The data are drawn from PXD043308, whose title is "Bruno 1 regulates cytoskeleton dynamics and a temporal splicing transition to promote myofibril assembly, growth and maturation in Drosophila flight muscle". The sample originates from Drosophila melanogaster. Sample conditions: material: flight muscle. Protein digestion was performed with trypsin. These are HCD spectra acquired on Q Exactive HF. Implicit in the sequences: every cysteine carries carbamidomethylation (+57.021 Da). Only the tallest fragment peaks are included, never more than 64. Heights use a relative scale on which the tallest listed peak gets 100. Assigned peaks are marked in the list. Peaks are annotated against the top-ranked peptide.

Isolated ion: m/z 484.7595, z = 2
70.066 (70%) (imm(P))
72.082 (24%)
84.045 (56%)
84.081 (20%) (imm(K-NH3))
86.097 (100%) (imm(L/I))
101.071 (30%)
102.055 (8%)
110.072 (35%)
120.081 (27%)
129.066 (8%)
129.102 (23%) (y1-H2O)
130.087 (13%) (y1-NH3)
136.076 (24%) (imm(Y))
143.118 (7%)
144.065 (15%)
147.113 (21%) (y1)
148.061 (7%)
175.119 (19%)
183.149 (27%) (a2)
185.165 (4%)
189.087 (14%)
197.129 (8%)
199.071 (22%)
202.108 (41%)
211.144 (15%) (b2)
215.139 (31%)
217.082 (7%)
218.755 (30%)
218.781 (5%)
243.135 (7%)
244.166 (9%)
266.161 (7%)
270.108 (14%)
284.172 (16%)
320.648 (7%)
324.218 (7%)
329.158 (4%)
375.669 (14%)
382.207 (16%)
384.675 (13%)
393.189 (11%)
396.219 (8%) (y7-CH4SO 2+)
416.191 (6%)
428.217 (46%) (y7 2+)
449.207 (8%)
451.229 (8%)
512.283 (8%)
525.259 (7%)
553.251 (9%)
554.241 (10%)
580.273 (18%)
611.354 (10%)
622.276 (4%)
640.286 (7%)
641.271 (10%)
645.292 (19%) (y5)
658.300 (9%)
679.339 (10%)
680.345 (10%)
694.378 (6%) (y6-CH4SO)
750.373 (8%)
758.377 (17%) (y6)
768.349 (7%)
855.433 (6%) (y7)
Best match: LPLYM(ox)STK
Posterior probability: 0.98
Modifications: oxidation on M5
Monoisotopic mass: 967.5049 Da
Share of listed intensity explained: 38%
Measured neutral mass: 967.504 Da
Residues whose order the peaks leave open: Y4-T7